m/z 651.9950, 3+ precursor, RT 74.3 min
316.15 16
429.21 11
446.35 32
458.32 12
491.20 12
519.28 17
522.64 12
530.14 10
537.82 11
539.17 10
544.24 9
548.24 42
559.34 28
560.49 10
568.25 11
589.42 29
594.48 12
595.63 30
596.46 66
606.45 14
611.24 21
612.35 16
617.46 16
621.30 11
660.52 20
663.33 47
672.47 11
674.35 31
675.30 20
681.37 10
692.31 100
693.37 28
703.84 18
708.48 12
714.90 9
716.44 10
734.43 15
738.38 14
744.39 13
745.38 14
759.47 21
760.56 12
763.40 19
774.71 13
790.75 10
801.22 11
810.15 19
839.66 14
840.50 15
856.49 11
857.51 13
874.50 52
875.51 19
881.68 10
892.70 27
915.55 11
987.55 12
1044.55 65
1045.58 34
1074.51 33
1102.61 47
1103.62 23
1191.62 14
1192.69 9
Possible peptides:
  LGFADLNLAEFAGSGNTTR (almost certain, 99%)
Molecular formula: C85H132N24O29
Monoisotopic mass: 1952.9592 Da
Backbone bonds with an ion: 8 of 18
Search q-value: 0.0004
Protein match: EEIG family member 2 (Eeig2, Q8BQS4)
Organism: Mus musculus
Residues the ladder does not order: L1-G2, F3-L6, N7-A9, G13-S14, N16-R19
Peak assignments: 491.20 (y4), 548.24 (y5), 692.31 (y7), 763.40 (y8), 892.70 (y17^2+), 617.46 (b6), 915.55 (b9), 458.32 (b9^2+), 1044.55 (b10), 1191.62 (b11), 596.46 (b11^2+), 703.84 (b14^2+), 745.38 (y8-18), 660.52 (b13^2+ or y13-18^2+), 693.37 (y7 iso1), 1045.58 (b10 iso1), 1192.69 (b11 iso1)

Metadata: The study covers Mus musculus and Rattus norvegicus. Experimental condition: material: brain membrane fraction; treatment: affinity purification with anti-NRX1-3; method: Orbitrap Elite, CID top10. Digestion of the proteins employed trypsin. Fragmentation method: CID. MS2 resolution: low (0.5 m/z tolerance).